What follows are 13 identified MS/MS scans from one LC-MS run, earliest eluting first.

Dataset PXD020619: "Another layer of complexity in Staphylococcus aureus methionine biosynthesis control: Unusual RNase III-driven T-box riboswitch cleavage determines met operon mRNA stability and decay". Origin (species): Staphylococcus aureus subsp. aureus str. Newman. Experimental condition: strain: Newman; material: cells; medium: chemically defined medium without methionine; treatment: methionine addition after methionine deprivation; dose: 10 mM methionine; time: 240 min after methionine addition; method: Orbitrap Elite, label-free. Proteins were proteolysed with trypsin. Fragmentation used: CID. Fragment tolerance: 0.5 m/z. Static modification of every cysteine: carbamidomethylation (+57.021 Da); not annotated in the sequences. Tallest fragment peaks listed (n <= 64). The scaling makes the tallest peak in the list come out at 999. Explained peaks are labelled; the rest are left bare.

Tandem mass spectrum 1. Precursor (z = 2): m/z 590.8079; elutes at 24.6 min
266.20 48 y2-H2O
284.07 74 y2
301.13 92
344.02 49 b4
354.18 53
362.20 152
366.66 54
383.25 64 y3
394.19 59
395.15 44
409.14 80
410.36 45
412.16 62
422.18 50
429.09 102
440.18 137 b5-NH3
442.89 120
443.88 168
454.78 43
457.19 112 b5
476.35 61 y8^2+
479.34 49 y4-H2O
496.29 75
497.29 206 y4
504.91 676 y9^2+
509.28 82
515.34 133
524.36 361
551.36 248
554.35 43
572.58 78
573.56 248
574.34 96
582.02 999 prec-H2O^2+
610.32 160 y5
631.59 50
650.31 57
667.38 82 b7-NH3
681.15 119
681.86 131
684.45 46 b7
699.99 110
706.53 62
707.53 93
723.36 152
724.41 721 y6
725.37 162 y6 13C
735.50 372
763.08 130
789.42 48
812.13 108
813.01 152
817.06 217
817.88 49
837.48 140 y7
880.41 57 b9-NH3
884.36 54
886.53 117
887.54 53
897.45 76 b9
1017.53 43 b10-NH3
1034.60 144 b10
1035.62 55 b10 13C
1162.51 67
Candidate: GDGNINLNVHK
ID confidence: confident, 99%
Chemical formula: C49H81N17O17
Precursor mass error: +1.4 ppm

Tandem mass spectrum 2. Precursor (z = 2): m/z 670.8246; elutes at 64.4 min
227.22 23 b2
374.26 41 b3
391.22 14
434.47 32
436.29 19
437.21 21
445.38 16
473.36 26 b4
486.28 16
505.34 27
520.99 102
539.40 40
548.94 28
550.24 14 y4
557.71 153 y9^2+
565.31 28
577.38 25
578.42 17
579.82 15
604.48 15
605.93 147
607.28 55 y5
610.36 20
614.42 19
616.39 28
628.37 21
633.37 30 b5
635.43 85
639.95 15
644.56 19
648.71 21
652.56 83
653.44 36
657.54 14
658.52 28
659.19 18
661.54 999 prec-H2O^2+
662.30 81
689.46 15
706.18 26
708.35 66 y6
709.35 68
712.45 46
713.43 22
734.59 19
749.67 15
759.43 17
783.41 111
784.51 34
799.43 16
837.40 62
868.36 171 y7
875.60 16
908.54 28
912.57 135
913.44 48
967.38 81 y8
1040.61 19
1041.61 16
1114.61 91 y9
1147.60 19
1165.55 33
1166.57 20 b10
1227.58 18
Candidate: ILFVCTGNTCR
ID confidence: confident, 99%
Chemical formula: C56H93N17O17S2
Precursor mass error: -2.3 ppm

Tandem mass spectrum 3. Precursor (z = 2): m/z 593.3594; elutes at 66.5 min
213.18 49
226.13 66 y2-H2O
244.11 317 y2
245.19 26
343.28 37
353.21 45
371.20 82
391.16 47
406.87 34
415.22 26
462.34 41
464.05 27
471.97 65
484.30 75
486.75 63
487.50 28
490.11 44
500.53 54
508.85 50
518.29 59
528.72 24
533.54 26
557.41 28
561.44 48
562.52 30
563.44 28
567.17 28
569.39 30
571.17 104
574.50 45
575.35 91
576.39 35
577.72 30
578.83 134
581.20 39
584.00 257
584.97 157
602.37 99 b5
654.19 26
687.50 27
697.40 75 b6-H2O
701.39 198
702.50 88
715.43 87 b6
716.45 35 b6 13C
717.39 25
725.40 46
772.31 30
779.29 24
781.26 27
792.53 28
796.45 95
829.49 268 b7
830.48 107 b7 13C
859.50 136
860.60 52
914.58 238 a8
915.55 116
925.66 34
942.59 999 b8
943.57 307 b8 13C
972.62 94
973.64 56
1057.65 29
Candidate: RIAFNINIPK
ID confidence: fairly confident, 90%
Chemical formula: C55H92N16O13
Precursor mass error: +1.1 ppm

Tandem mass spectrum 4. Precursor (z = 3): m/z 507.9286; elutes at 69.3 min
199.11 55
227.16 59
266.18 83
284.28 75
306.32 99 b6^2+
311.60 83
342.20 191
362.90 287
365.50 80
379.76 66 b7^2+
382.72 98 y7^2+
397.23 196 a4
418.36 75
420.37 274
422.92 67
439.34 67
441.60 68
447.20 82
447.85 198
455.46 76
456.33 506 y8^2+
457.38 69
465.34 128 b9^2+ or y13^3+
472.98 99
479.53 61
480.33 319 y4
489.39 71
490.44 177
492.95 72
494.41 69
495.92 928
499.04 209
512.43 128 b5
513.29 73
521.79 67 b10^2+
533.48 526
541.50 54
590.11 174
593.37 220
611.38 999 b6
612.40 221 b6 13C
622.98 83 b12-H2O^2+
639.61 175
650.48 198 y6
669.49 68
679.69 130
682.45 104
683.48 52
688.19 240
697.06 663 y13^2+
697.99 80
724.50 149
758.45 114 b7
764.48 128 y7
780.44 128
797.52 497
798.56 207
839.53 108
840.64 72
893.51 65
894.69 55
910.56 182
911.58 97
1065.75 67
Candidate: EHASSVFNGIGYIK
ID confidence: confident, 99%
Chemical formula: C69H104N18O21
Precursor mass error: +1.1 ppm

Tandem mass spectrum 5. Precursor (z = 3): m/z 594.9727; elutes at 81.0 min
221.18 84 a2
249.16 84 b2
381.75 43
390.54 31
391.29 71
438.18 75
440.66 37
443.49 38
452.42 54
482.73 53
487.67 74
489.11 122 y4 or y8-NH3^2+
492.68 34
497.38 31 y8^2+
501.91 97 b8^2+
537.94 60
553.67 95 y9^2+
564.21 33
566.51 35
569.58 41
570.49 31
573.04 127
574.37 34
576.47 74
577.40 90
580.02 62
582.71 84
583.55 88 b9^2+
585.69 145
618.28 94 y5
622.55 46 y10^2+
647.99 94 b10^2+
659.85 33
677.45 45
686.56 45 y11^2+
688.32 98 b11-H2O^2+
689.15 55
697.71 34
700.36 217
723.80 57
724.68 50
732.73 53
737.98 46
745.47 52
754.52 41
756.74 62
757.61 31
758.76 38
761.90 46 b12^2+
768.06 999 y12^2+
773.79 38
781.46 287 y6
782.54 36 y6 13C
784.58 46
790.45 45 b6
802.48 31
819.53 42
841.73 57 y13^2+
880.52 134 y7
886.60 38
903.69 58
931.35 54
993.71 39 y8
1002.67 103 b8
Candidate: TFYQHILVYEVENK
ID confidence: confident, 99%
Chemical formula: C84H123N19O24
Precursor mass error: -1.4 ppm

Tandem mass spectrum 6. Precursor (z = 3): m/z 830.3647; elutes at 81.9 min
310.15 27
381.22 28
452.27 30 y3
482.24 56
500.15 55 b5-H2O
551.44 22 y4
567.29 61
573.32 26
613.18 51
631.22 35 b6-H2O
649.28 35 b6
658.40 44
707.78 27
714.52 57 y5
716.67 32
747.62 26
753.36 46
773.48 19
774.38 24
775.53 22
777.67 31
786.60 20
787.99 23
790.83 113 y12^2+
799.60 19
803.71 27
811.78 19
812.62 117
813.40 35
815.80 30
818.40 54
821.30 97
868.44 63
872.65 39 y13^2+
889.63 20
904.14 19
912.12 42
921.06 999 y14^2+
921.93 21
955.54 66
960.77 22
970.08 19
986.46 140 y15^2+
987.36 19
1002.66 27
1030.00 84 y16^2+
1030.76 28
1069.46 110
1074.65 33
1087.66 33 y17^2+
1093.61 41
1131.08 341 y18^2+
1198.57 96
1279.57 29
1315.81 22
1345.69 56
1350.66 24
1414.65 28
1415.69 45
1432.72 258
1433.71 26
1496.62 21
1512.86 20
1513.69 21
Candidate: EVSDSMPYPHGQCTWYVYNR
ID confidence: fairly confident, 90%
Chemical formula: C110H153N29O34S2
Precursor mass error: +5.9 ppm

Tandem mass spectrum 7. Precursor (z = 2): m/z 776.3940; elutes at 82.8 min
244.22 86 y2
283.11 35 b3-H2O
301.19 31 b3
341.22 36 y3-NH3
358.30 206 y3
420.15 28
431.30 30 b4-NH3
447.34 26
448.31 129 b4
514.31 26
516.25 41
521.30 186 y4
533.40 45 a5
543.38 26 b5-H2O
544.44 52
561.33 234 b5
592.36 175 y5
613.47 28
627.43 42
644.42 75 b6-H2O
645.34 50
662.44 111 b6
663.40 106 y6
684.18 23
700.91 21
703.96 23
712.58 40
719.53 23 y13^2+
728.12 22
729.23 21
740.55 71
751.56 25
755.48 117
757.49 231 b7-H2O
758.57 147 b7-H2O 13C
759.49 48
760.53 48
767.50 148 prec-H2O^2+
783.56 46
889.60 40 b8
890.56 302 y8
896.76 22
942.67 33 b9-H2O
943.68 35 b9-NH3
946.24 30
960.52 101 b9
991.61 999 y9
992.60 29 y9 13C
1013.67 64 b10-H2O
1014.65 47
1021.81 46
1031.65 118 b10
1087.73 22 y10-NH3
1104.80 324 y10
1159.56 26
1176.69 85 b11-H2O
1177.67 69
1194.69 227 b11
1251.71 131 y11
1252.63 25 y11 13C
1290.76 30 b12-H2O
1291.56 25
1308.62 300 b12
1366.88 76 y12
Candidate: NADFITINAAYNPK
ID confidence: confident, 99%
Chemical formula: C70H106N18O22
Precursor mass error: +0.3 ppm

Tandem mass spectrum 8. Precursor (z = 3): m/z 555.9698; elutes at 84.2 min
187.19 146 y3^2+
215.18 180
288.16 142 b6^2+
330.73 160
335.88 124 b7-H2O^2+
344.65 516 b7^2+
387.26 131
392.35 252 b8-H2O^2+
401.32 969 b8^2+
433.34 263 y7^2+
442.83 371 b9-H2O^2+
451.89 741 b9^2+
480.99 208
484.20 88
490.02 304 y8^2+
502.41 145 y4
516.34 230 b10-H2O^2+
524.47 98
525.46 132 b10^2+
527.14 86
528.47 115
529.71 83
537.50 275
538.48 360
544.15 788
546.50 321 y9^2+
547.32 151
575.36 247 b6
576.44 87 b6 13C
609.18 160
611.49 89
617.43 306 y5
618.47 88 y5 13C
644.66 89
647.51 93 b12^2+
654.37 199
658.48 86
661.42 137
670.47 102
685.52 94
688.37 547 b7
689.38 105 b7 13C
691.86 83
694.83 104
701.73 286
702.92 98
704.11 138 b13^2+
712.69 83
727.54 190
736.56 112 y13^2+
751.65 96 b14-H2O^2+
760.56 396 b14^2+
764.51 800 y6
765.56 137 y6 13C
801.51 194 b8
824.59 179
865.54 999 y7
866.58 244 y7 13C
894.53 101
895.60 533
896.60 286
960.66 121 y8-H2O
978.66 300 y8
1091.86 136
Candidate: GHAHTAILTFDELLK
ID confidence: confident, 99%
Chemical formula: C76H120N20O22
Precursor mass error: -0.6 ppm

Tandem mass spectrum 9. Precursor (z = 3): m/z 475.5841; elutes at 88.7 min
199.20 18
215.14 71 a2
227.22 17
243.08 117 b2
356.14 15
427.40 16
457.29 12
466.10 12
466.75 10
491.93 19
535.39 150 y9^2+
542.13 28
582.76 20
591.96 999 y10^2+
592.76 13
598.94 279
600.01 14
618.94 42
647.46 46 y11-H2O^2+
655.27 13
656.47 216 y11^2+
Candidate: IELSEVEHALER
ID confidence: fairly confident, 90%
Chemical formula: C61H101N17O22
Precursor mass error: -0.2 ppm

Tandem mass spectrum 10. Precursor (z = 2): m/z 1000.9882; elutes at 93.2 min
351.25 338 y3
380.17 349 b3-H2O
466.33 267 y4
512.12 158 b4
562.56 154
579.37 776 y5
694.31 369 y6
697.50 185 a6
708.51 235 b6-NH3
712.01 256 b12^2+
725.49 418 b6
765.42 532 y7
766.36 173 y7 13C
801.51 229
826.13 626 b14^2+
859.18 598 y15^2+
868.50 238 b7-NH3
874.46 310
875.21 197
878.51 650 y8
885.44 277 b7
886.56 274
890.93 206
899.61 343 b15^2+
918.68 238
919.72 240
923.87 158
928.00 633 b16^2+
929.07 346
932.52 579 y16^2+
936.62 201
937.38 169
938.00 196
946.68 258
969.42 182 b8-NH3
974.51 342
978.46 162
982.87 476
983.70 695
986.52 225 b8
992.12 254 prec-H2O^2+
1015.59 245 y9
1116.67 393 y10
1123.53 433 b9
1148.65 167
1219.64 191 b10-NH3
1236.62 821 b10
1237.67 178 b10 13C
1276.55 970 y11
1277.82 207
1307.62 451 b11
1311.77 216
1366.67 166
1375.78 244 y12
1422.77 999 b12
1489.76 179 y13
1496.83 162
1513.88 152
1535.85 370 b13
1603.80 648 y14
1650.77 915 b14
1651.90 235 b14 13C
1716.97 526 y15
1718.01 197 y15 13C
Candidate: HFLNNVCTHIADLDFGK
ID confidence: confident, 99%
Chemical formula: C89H133N25O26S
Precursor mass error: +2.2 ppm

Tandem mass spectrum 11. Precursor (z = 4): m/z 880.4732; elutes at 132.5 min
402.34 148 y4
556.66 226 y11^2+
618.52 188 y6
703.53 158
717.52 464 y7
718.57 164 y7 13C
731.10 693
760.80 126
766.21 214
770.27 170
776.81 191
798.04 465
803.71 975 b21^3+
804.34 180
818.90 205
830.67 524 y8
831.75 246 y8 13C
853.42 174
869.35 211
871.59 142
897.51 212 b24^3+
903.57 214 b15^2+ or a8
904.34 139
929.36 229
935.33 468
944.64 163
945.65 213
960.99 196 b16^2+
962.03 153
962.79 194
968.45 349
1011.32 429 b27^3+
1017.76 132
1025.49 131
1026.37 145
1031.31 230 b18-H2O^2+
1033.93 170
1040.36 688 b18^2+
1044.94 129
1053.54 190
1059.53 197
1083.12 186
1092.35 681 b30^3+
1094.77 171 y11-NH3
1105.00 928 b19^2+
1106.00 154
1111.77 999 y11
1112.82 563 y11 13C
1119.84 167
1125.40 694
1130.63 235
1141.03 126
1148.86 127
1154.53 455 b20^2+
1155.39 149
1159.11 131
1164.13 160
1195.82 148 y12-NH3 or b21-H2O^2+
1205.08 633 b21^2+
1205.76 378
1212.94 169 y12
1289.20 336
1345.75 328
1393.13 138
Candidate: KEYAIVNLDQLNKFEDGTEVTPALLVESGVVK
ID confidence: confident, 99%
Chemical formula: C158H256N38O52
Precursor mass error: +2.3 ppm

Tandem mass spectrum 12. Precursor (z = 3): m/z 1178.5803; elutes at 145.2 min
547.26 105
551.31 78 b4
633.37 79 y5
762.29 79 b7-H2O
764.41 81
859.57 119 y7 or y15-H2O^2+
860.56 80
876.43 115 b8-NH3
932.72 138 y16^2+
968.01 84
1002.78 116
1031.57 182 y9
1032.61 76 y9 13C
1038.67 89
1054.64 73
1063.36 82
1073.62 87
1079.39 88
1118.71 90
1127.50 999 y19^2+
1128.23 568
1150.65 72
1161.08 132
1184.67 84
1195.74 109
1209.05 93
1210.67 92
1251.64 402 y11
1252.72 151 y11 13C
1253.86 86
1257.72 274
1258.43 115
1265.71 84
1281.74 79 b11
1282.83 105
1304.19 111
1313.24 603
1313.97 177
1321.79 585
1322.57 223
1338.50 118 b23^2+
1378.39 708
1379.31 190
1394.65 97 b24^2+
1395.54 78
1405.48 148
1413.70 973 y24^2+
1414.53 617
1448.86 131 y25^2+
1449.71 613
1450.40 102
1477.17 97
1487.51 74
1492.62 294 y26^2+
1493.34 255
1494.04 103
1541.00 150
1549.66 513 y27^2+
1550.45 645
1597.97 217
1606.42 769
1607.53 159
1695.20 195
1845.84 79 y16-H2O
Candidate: YCINSAAIQFIPYEKLEELGYGDLISHFDK
ID confidence: fairly confident, 90%
Chemical formula: C163H241N37O49S
Precursor mass error: -1.0 ppm

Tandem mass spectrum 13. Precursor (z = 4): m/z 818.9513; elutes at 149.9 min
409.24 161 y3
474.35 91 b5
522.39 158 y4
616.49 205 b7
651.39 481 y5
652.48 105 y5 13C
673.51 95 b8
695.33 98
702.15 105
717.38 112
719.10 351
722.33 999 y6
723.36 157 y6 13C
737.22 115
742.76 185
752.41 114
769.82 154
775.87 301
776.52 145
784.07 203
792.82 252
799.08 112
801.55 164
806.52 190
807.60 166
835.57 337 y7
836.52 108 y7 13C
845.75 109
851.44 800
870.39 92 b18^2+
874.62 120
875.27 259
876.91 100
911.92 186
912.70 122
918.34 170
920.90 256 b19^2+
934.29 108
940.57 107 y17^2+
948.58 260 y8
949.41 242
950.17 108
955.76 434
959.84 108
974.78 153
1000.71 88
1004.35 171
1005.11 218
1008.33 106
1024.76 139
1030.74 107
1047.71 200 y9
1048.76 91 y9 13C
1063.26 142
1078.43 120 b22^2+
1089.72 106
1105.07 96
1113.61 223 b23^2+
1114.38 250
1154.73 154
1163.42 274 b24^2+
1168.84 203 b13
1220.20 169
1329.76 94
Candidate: LAAAFAAGSPVVLKPSEETPFAAVILAEIFDK
ID confidence: confident, 99%
Chemical formula: C154H242N34O44
Precursor mass error: +0.5 ppm